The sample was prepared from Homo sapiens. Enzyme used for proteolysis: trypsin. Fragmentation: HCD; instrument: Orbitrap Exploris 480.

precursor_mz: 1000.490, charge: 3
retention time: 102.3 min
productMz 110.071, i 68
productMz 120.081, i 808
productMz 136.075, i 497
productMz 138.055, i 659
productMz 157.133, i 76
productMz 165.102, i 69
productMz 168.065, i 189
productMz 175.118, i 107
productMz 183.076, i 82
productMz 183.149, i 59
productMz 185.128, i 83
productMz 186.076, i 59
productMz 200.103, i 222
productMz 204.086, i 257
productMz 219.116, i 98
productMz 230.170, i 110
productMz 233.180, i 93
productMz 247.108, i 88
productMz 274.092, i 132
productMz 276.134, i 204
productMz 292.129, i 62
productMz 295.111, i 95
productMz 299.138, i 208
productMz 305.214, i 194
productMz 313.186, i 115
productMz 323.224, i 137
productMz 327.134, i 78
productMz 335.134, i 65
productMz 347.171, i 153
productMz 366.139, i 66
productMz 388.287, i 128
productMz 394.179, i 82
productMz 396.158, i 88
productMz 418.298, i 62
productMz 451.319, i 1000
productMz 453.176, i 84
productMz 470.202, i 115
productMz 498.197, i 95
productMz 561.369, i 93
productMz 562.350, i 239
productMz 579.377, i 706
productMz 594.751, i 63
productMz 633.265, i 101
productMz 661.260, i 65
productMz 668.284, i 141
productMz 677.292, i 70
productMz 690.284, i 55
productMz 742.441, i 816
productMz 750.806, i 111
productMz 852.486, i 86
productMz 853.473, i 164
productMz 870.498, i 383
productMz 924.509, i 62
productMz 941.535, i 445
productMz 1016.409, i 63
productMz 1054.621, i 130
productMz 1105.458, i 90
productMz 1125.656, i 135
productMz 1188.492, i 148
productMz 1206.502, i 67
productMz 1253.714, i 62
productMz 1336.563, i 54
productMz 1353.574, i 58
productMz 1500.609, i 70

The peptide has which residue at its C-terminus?
Lysine (K)

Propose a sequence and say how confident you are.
{"YYGGGYGSTQATFM[Oxidation]VFQALAQYQK[TMTpro]": "99%"}

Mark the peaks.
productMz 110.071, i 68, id ?
productMz 120.081, i 808, id imm F
productMz 136.075, i 497, id imm Y
productMz 138.055, i 659, id ?
productMz 157.133, i 76, id int. AL-CO
productMz 165.102, i 69, id ?
productMz 168.065, i 189, id ?
productMz 175.118, i 107, id ?
productMz 183.076, i 82, id ?
productMz 183.149, i 59, id ?
productMz 185.128, i 83, id int. AL
productMz 186.076, i 59, id ?
productMz 200.103, i 222, id int. QA
productMz 204.086, i 257, id ?
productMz 219.116, i 98, id int. M[Oxidation]V-CO
productMz 230.170, i 110, id ?
productMz 233.180, i 93, id ?
productMz 247.108, i 88, id int. M[Oxidation]V
productMz 274.092, i 132, id ?
productMz 276.134, i 204, id int. FQ
productMz 292.129, i 62, id int. QY
productMz 295.111, i 95, id int. FM[Oxidation]
productMz 299.138, i 208, id a2
productMz 305.214, i 194, id cleaved tag
productMz 313.186, i 115, id int. QAL
productMz 323.224, i 137, id ?
productMz 327.134, i 78, id b2
productMz 335.134, i 65, id int. YGGG
productMz 347.171, i 153, id int. FQA
productMz 366.139, i 66, id ?
productMz 388.287, i 128, id ?
productMz 394.179, i 82, id int. FM[Oxidation]V
productMz 396.158, i 88, id int. TFM[Oxidation]
productMz 418.298, i 62, id ?
productMz 451.319, i 1000, id y1
productMz 453.176, i 84, id ?
productMz 470.202, i 115, id a5
productMz 498.197, i 95, id b5
productMz 561.369, i 93, id y2-H2O
productMz 562.350, i 239, id y2-NH3
productMz 579.377, i 706, id y2
productMz 594.751, i 63, id ?
productMz 633.265, i 101, id a6
productMz 661.260, i 65, id b6
productMz 668.284, i 141, id ?
productMz 677.292, i 70, id ?
productMz 690.284, i 55, id ?
productMz 742.441, i 816, id y3
productMz 750.806, i 111, id ?
productMz 852.486, i 86, id y4-H2O
productMz 853.473, i 164, id y4-NH3
productMz 870.498, i 383, id y4
productMz 924.509, i 62, id y5-NH3
productMz 941.535, i 445, id y5
productMz 1016.409, i 63, id b10-H2O
productMz 1054.621, i 130, id y6
productMz 1105.458, i 90, id b11
productMz 1125.656, i 135, id y7
productMz 1188.492, i 148, id b12-H2O
productMz 1206.502, i 67, id b12
productMz 1253.714, i 62, id y8
productMz 1336.563, i 54, id ?
productMz 1353.574, i 58, id b13
productMz 1500.609, i 70, id b14